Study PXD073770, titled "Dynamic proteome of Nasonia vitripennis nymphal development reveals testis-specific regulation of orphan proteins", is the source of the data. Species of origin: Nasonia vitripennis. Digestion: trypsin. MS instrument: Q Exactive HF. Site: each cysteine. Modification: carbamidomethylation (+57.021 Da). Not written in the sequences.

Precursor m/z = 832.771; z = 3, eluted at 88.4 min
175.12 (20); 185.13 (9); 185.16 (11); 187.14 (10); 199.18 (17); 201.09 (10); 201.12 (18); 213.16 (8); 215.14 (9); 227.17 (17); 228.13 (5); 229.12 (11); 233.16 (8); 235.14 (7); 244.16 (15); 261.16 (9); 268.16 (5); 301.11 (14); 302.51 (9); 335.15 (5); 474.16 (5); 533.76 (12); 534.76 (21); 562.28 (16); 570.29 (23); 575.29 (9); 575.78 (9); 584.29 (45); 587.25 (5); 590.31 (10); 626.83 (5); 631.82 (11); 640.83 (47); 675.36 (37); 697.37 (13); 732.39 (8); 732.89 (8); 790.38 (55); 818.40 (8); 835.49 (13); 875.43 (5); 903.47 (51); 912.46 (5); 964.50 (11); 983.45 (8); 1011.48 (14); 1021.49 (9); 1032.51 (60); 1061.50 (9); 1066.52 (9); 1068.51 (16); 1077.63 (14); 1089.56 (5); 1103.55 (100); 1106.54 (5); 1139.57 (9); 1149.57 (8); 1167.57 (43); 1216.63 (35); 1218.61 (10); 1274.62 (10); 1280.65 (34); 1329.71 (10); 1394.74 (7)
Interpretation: TPGLNRQEDGVLIAEIDLNLCR [99%]
PTMs: only the fixed ones
Elemental formula: C105H178N32O36S
Calculated monoisotopic mass: 2495.2802 Da
Explained intensity: 74%
Bonds covered: 12 of 21
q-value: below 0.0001
Species: Nasonia vitripennis
Observed mass: 2495.291 Da
Explained peaks: 175.12 y1 | 335.15 y2 | 562.28 y4 | 675.36 y5 | 790.38 y6 | 903.47 y7 | 1032.51 y8 | 1103.55 y9 | 1216.63 y10 | 1329.71 y11 | 1011.48 b9 | 1068.51 b10 | 534.76 b10^2 | 1167.57 b11 | 584.29 b11^2 | 1280.65 b12 | 640.83 b12^2 | 697.37 b13^2 | 732.89 b14^2 | 1149.57 b11-H2O | 575.29 b11-H2O^2 | 575.78 b11-NH3^2 | 631.82 b12-H2O^2 | 228.13 a3 | 1139.57 a11 | 185.13 internal IA | 185.16 internal VL-CO | 199.18 internal LI-CO | 201.09 internal AE | 201.12 internal ID-CO | 213.16 internal VL | 227.17 internal LI | 229.12 internal ID | 268.16 internal PGL